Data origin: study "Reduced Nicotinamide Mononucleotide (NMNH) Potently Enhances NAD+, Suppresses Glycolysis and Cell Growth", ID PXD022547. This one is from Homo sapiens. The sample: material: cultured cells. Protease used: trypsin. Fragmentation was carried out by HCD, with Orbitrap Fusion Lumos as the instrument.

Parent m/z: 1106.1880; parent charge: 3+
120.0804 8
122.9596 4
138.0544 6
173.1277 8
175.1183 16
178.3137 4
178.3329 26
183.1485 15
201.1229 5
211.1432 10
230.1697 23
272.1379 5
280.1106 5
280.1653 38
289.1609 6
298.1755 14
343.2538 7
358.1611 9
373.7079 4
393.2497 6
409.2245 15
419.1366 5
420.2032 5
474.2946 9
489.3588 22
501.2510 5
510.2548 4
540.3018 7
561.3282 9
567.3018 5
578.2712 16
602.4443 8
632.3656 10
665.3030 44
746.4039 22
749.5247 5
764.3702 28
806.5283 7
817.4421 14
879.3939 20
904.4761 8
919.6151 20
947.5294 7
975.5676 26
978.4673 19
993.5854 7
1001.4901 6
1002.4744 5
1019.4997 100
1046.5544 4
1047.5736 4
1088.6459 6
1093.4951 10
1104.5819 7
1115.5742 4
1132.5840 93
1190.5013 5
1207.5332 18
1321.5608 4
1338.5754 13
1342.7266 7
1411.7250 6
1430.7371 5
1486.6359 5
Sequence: [TMT6plex]-LMSANASDLPLSIEC[Carbamidomethyl]FMNDVDVSGTMNR (0.99)
Mods: a TMT 6/10/11-plex tag on the N-terminus and carbamidomethylation on C15
Mass error: -0.8 ppm
Intensity explained: 72%
Backbone bonds with an ion: 21 of 27
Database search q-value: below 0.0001
Protein match: Heat shock 70 kDa protein 4 (HSPA4, P34932)
Protein positions: 276-303
Protein's organism: Homo sapiens
Measured neutral mass: 3315.542 Da
Order not shown by the fragments: P10-L11, S12-F16, G24-T25
Peak assignments:
120.0804: F immonium
173.1277: int(LS-CO)
175.1183: y1
183.1485: int(LP-CO)
201.1229: int(LS)
211.1432: int(LP)
230.1697: cleaved tag
272.1379: y2-NH3
280.1653: int(PLS-H2O)
289.1609: y2
298.1755: int(PLS)
343.2538: b1
420.2032: y3
474.2946: b2
540.3018: int(PLSIE)
561.3282: b3
578.2712: y5
632.3656: b4
665.3030: y6
746.4039: b5
764.3702: y7
817.4421: b6
879.3939: y8
904.4761: b7
978.4673: y9
1001.4901: b8-H2O
1002.4744: b8-NH3
1019.4997: b8
1093.4951: y10
1132.5840: b9
1190.5013: y11-NH3
1207.5332: y11
1321.5608: y12-NH3
1338.5754: y12
1342.7266: b11